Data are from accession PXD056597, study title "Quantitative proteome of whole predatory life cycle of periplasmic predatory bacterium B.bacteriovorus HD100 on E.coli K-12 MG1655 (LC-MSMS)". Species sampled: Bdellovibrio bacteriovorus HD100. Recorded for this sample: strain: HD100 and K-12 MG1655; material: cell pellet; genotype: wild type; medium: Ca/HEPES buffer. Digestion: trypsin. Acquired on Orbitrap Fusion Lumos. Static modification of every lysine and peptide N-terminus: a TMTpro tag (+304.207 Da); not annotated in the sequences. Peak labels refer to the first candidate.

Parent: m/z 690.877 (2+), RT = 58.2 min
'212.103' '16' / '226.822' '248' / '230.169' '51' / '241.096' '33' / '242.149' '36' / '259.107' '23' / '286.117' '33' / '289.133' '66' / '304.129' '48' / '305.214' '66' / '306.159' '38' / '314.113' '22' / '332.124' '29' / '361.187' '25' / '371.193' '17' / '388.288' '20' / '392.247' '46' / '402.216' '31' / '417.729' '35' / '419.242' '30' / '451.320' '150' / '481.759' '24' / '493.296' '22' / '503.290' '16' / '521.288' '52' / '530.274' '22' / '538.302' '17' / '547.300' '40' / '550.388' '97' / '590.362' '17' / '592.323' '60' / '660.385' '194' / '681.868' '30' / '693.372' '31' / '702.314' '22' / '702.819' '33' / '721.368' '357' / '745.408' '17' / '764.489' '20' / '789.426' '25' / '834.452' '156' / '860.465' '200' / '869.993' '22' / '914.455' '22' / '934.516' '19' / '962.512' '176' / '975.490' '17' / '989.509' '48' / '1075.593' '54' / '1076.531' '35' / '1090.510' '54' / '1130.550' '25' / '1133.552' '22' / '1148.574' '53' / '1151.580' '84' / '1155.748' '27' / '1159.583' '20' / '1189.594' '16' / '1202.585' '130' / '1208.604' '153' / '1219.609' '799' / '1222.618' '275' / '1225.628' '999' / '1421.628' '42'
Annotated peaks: y2-NH3+ (289.133), cleaved tag (305.214), y2+ (306.159), int. EIQ (371.193), b1+ (392.247), y3-NH3+ (402.216), y3+ (419.242), a2+ (493.296), b2+ (521.288), y4-NH3+ (530.274), y4+ (547.300), b3+ (592.323), y5+ (660.385), precursor-H2O++ (681.868), a4+ (693.372), b4+ (721.368), y6+ (789.426), b5+ (834.452), y7+ (860.465), a6+ (934.516), b6+ (962.512), y8+ (989.509), b7+ (1075.593)
Best match: SEAEIQLMR
Estimated probability: 0.99
Mods: only the fixed ones
Chemical formula: C52[13C]7H102N14[15N]2O19S
Explained intensity: 32%
Bonds covered: 7 of 8
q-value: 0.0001
Protein's organism: Bdellovibrio bacteriovorus